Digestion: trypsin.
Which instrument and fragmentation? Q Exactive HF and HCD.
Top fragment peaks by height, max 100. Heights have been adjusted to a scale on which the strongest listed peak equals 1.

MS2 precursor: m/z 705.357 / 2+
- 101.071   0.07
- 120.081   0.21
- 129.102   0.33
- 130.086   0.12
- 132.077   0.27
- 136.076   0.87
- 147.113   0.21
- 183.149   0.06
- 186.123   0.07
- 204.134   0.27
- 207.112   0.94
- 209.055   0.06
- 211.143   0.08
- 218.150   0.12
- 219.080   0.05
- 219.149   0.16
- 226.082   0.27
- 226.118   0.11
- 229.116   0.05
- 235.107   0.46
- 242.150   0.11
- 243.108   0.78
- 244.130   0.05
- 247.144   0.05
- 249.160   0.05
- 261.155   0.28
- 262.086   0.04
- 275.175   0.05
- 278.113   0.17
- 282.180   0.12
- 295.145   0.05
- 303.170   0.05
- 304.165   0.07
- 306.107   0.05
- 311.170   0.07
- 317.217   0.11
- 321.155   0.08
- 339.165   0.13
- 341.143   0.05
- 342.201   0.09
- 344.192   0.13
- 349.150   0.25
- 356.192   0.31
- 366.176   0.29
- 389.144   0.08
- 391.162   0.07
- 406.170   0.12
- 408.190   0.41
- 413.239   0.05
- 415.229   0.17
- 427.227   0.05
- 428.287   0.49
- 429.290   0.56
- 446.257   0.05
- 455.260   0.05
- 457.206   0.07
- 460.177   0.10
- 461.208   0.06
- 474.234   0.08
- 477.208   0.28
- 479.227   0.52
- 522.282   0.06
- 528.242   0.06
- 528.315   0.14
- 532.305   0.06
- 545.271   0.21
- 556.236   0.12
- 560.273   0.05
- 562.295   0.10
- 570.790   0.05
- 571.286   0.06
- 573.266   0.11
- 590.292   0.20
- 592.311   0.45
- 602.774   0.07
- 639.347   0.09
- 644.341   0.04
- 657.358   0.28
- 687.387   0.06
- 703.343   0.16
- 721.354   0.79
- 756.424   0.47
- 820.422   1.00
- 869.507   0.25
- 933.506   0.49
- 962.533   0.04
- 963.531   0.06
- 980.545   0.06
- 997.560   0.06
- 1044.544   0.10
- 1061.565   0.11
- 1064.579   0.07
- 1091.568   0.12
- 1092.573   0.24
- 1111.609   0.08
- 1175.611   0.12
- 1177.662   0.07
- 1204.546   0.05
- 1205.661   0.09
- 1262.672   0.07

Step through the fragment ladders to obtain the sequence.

The precursor appears at m/z 705.357 with charge 2+; its neutral mass is 1408.699 Da.

From the C-terminus, the y series, with water plus one proton (19.018) as its origin:
y1 147.113: +128.095 = K
y2 261.155: +114.042 = N
y3 408.190: +147.035 = M(+15.99)
y4 479.227: +71.037 = A
y5 592.311: +113.084 = L/I
y6 721.354: +129.043 = E
y7 820.422: +99.068 = V
y8 933.506: +113.084 = L/I
y9 1061.565: +128.059 = Q
y10 1175.611: +114.046 = N
The gap from the last y ion to the whole peptide (MH+) is 234.10, which corresponds to possibly A + Y, or F + S, or H + P

Take a proton (1.007) as the start and read the b series from the N-terminus:
b2 235.107: +234.100 = possibly A + Y, or F + S, or H + P
b3 349.150: +114.043 = N
b4 477.208: +128.058 = Q
b5 590.292: +113.084 = L/I

Result: [gap 234.100]NQLVELAM[+15.9949]NK, incomplete where a mass is shown. L stands for leucine or isoleucine, which have the same mass.

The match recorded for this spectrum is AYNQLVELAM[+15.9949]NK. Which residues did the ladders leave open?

- AY: calculated 234.100, observed 234.100
Total: 1408.702 Da calculated, 1408.699 Da from the precursor.

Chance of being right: 99%
Assigned peaks:
- 101.07: imm Q
- 129.10: y1-H2O
- 130.09: y1-NH3
- 136.08: imm Y
- 147.11: y1
- 207.11: a2
- 219.08: int AM[+15.9949]
- 229.12: int VE
- 235.11: b2
- 242.15: int QL
- 243.11: int NQ
- 244.13: y2-NH3
- 261.16: y2
- 262.09: int M[+15.9949]N
- 278.11: int YN
- 321.16: a3
- 342.20: int LVE
- 344.19: y3-CH4SO
- 349.15: b3
- 356.19: int NQL
- 391.16: y3-NH3
- 406.17: int YNQ
- 408.19: y3
- 413.24: int VELA
- 415.23: y4-CH4SO
- 455.26: int NQLV
- 460.18: b4-NH3
- 461.21: int ELAM[+15.9949]
- 477.21: b4
- 479.23: y4
- 522.28: y9-H2O^2
- 528.32: y5-CH4SO
- 562.30: a5
- 573.27: b5-NH3
- 590.29: b5
- 592.31: y5
- 657.36: y6-CH4SO
- 703.34: y6-H2O
- 721.35: y6
- 756.42: y7-CH4SO
- 820.42: y7
- 869.51: y8-CH4SO
- 933.51: y8
- 997.56: y9-CH4SO
- 1044.54: y9-NH3
- 1061.57: y9
- 1111.61: y10-CH4SO
- 1175.61: y10